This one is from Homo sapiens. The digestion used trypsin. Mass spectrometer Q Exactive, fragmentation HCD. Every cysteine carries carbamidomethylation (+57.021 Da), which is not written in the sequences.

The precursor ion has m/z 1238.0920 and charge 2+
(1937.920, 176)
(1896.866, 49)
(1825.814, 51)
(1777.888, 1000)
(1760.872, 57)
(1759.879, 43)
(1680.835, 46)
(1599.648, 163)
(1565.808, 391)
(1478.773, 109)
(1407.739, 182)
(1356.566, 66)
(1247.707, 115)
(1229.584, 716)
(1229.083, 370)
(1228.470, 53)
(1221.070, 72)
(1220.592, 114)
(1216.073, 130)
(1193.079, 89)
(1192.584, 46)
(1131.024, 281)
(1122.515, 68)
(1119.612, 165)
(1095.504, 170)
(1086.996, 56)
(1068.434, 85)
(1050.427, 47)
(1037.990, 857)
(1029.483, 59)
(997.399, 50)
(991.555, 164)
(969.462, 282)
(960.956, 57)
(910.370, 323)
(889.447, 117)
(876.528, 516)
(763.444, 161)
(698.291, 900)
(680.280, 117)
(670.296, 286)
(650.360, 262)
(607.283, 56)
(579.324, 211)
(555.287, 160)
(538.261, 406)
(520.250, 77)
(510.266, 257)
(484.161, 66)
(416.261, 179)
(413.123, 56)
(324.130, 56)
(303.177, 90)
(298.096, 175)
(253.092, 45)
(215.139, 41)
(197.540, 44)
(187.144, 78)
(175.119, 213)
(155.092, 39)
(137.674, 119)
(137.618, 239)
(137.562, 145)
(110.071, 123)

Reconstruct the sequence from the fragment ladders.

Precursor (2+) at m/z 1238.0920: neutral mass 2474.169 Da.

We read the y series from the C-terminus, starting from water plus a proton (19.018):
y1 175.119: +156.101 = R
y2 303.177: +128.058 = Q
y3 416.261: +113.084 = L/I
y4 579.324: +163.063 = Y
y5 650.360: +71.036 = A
y6 763.444: +113.084 = L/I
y7 876.528: +113.084 = L/I
y8 991.555: +115.027 = D
y9 1119.612: +128.057 = Q
y10 1247.707: +128.095 = K
y11 1407.739: +160.032 = C(+57.02)
y12 1478.773: +71.034 = A
y13 1565.808: +87.035 = S
y14 1680.835: +115.027 = D
y15 1777.888: +97.053 = P
y16 1937.920: +160.032 = C(+57.02)
Delta (MH+ - last y): 537.26 = a gap, left open

Series: b; read from: N-terminus; start: a proton (1.007):
b2 215.139: +214.132 = possibly L/I + T
b ion 538.261: +323.122 = possibly H + W
b ion 698.291: +160.030 = C(+57.02)
b ion 910.370: +212.079 = possibly D + P
b ion 997.399: +87.029 = S
b ion 1068.434: +71.035 = A
b ion 1228.470: +160.036 = C(+57.02)
b ion 1356.566: +128.096 = K
b ion 1599.648: +243.082 = possibly D + Q, or E + N, or G + W
b ion 1825.814: +226.166 = maybe L/I + L/I
b ion 1896.866: +71.052 = A

These steps get as far as [214.132 Da][323.122 Da]CPDSACKQDLLAYLQR, leaving the gaps open. Any L could be I.

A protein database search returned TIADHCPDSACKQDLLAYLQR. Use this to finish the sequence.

TI weighs 214.132, for the gap of 214.132.
ADH weighs 323.123, for the gap of 323.122.
Its calculated mass is 2474.168 Da, and the precursor gives 2474.169.

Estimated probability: 0.99
Labelled peaks:
m/z 175.119: y1 +R
m/z 303.177: y2 +Q
m/z 416.261: y3 +L
m/z 579.324: y4 +Y
m/z 650.360: y5 +A
m/z 763.444: y6 +L
m/z 876.528: y7 +L
m/z 991.555: y8 +D
m/z 1119.612: y9 +Q
m/z 1247.707: y10 +K
m/z 1407.739: y11 +C
m/z 1478.773: y12 +A
m/z 1565.808: y13 +S
m/z 1680.835: y14 +D
m/z 1777.888: y15 +P
m/z 889.447: y15^2+
m/z 1937.920: y16 +C
m/z 969.462: y16^2+
m/z 1037.990: y17^2+ +H
m/z 1095.504: y18^2+ +D
m/z 1131.024: y19^2+ +A
m/z 215.139: b2 +TI
m/z 538.261: b5 +ADH
m/z 698.291: b6 +C
m/z 910.370: b8 +PD
m/z 997.399: b9 +S
m/z 1068.434: b10 +A
m/z 1228.470: b11 +C
m/z 1356.566: b12 +K
m/z 1599.648: b14 +QD
m/z 1825.814: b16 +LL
m/z 1896.866: b17 +A
m/z 1086.996: b19^2+ +YL
m/z 1759.879: y15-H2O
m/z 1760.872: y15-NH3
m/z 960.956: y16-NH3^2+
m/z 1029.483: y17-NH3^2+
m/z 1122.515: y19-NH3^2+
m/z 520.250: b5-H2O
m/z 680.280: b6-H2O
m/z 1050.427: b10-H2O
m/z 187.144: a2
m/z 510.266: a5
m/z 670.296: a6
m/z 1229.083: parent-H2O^2+
m/z 1229.584: parent-NH3^2+
m/z 253.092: internal-DH
m/z 298.096: internal-HC
m/z 324.130: internal-ADH
m/z 413.123: internal-DHC
m/z 484.161: internal-ADHC
m/z 110.071: H immonium